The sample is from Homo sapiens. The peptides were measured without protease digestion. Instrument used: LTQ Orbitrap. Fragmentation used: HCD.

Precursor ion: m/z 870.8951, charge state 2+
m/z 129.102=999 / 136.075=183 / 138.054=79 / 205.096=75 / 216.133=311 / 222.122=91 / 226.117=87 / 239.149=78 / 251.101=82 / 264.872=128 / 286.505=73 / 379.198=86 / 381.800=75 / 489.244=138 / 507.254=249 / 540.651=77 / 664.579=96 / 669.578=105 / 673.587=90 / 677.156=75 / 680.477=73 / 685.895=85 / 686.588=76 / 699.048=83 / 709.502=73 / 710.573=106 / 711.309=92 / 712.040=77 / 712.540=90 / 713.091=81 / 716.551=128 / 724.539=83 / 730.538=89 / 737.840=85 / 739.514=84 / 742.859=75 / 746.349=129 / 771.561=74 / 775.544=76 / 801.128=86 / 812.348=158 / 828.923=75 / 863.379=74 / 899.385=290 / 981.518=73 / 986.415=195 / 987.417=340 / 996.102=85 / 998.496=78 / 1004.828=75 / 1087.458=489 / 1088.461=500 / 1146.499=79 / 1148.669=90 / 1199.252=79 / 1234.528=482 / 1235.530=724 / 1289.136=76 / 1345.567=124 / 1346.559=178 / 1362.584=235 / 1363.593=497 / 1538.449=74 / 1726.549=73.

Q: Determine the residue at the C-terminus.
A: Aspartate, i.e. D.

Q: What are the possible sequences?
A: YSKQFTSSTSYNRGD
Confidence in the match: 0.99

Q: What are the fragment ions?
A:
1235.53	y11 13C
1088.46	y10 13C
1087.46	y10
1234.53	y11
899.39	y8
507.25	b4
1362.58	y12
986.42	y9
136.08	immonium Y
1346.56	y12-NH3 13C
812.35	y7
489.24	b4-H2O
1345.57	y12-NH3
711.31	y6
379.20	b3
251.10	b2